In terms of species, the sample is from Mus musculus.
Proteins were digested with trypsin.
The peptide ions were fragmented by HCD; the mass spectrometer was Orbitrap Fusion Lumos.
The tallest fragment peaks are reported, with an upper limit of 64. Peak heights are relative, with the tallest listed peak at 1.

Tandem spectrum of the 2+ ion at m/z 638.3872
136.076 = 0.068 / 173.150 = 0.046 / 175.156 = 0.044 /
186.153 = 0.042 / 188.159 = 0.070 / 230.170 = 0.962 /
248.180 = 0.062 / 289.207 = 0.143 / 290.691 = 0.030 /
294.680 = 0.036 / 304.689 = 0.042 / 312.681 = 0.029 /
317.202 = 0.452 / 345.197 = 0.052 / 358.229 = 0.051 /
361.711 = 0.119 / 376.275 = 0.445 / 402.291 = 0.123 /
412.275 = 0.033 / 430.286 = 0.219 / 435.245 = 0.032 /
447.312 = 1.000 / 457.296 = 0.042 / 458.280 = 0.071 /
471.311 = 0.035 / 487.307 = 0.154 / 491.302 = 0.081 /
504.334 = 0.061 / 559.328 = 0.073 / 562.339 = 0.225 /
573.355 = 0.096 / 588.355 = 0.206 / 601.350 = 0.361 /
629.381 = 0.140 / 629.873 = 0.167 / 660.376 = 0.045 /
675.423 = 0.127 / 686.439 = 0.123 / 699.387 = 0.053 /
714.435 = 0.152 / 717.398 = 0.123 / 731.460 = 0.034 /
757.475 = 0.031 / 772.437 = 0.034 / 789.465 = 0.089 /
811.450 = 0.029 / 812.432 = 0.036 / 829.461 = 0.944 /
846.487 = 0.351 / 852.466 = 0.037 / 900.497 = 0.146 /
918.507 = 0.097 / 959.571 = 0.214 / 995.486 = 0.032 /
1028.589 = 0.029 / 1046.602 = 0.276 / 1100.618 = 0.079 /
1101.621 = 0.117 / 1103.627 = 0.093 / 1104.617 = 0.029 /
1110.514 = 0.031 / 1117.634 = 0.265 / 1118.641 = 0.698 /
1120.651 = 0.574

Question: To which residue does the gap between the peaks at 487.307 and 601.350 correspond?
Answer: The two peaks differ by 114.043; this matches asparagine (N), residue mass 114.043.

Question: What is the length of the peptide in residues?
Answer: 8 amino acid residues.

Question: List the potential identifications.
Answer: (+229.16)-SLGNLDAK(+229.16) (0.99)

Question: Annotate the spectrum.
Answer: 376.275 = y1, 447.312 = y2, 562.339 = y3, 675.423 = y4, 789.465 = y5, 846.487 = y6, 959.571 = y7, 317.202 = b1, 430.286 = b2, 487.307 = b3, 601.350 = b4, 714.435 = b5, 829.461 = b6, 900.497 = b7, 772.437 = y5-17, 412.275 = b2-18, 811.450 = b6-18, 812.432 = b6-17, 289.207 = a1, 402.291 = a2, 573.355 = a4, 686.439 = a5, 629.381 = precursor-18^2+, 629.873 = precursor-17^2+, 230.170 = tag ion

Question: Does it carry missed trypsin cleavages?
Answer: Missed sites: 0.

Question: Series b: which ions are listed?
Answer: b1, b2, b3, b4, b5, b6 and b7.